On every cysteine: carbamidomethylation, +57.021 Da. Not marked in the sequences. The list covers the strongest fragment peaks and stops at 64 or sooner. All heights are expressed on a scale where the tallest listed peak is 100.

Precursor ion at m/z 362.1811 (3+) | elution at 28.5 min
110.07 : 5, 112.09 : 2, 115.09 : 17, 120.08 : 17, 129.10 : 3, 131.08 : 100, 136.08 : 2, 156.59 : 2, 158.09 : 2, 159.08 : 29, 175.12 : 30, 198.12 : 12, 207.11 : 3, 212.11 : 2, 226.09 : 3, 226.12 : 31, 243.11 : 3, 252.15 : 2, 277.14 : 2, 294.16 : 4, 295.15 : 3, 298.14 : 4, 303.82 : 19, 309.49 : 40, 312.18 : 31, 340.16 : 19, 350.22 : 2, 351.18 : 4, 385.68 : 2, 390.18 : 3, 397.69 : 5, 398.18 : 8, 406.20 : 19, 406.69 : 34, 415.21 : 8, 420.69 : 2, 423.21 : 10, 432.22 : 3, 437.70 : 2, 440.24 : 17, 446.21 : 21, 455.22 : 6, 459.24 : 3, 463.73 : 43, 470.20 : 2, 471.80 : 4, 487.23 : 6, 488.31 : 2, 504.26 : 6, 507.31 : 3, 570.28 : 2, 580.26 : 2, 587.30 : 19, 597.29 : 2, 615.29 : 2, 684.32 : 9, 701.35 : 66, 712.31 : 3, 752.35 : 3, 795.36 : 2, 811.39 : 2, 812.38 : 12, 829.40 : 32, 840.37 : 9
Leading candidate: SAPQNFQHR
ID confidence: 99%
Theoretical neutral mass: 1083.5210 Da | Error: +0.4 ppm | Protein: Serine/threonine-protein kinase PAK 6 (PAK6, Q9NQU5) | Residues: 13-21 | Taxon: Homo sapiens | Observed mass: 1083.521 Da | Order not shown by the fragments: S1-A2
Assignments:
110.07 : 5 immonium H, 112.09 : 2 immonium R-NH3, 115.09 : 17 none, 120.08 : 17 immonium F, 129.10 : 3 none, 131.08 : 100 a2, 136.08 : 2 none, 156.59 : 2 y2(2+), 158.09 : 2 y1-NH3, 159.08 : 29 b2, 175.12 : 30 y1, 198.12 : 12 internal PQ-CO, 207.11 : 3 none, 212.11 : 2 y3-NH3(2+), 226.09 : 3 none, 226.12 : 31 internal PQ, 243.11 : 3 internal QN, 252.15 : 2 none, 277.14 : 2 y6(3+), 294.16 : 4 none, 295.15 : 3 y2-NH3, 298.14 : 4 none, 303.82 : 19 none, 309.49 : 40 y7(3+), 312.18 : 31 y2, 340.16 : 19 internal PQN, 350.22 : 2 none, 351.18 : 4 y5(2+), 385.68 : 2 none, 390.18 : 3 internal QNF, 397.69 : 5 none, 398.18 : 8 none, 406.20 : 19 none, 406.69 : 34 y6-NH3(2+), 415.21 : 8 y6(2+), 420.69 : 2 none, 423.21 : 10 y3-NH3, 432.22 : 3 none, 437.70 : 2 none, 440.24 : 17 y3, 446.21 : 21 none, 455.22 : 6 y7-NH3(2+), 459.24 : 3 none, 463.73 : 43 y7(2+), 470.20 : 2 none, 471.80 : 4 none, 487.23 : 6 internal PQNF, 488.31 : 2 none, 504.26 : 6 none, 507.31 : 3 none, 570.28 : 2 y4-NH3, 580.26 : 2 none, 587.30 : 19 y4, 597.29 : 2 none, 615.29 : 2 internal PQNFQ, 684.32 : 9 y5-NH3, 701.35 : 66 y5, 712.31 : 3 none, 752.35 : 3 internal PQNFQH, 795.36 : 2 none, 811.39 : 2 none, 812.38 : 12 y6-NH3, 829.40 : 32 y6, 840.37 : 9 none

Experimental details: Source species: Homo sapiens. Peptides were fragmented with HCD.